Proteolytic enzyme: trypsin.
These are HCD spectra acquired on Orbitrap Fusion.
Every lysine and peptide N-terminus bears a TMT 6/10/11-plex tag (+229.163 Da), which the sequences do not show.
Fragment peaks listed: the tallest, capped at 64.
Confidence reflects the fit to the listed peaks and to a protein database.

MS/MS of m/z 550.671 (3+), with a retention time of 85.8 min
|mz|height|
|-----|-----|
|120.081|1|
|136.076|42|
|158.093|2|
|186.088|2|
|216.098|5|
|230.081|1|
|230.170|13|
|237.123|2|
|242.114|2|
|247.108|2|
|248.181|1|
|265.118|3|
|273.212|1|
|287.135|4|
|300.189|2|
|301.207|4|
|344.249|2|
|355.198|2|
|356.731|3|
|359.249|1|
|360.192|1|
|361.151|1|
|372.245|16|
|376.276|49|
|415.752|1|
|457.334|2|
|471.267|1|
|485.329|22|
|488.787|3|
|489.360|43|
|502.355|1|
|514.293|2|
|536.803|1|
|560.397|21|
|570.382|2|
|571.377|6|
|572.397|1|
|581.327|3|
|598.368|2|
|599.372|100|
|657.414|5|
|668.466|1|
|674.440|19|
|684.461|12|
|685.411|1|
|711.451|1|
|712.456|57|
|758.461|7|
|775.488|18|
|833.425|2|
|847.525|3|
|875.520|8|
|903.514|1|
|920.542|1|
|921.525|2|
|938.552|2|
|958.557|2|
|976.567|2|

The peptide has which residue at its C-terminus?
Lysine, K.

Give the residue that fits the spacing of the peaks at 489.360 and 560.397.
The match is alanine (A): gap 71.037, residue mass 71.037.

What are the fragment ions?
136.08: immonium Y, 158.09: internal NA-CO, 186.09: internal NA, 216.10: internal TN, 230.17: tag ion, 237.12: internal YT-CO, 247.11: internal YT-H2O, 265.12: internal YT, 273.21: a1, 287.14: internal TNA, 301.21: b1, 344.25: a2, 359.25: y1-NH3, 372.25: b2, 376.28: y1, 457.33: a3, 485.33: b3, 489.36: y2, 560.40: y3, 571.38: a4, 599.37: b4, 657.41: y4-NH3, 674.44: y4, 684.46: a5, 712.46: b5, 758.46: y5-NH3, 775.49: y5, 847.53: a6, 875.52: b6, 920.54: y6-H2O, 921.53: y6-NH3, 938.55: y6, 958.56: b7-H2O, 976.57: b7

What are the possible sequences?
1. AALNLYTNALK (confidence 99%)

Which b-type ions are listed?
b1, b2, b3, b4, b5, b6 and b7.

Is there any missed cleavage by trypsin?
None were missed.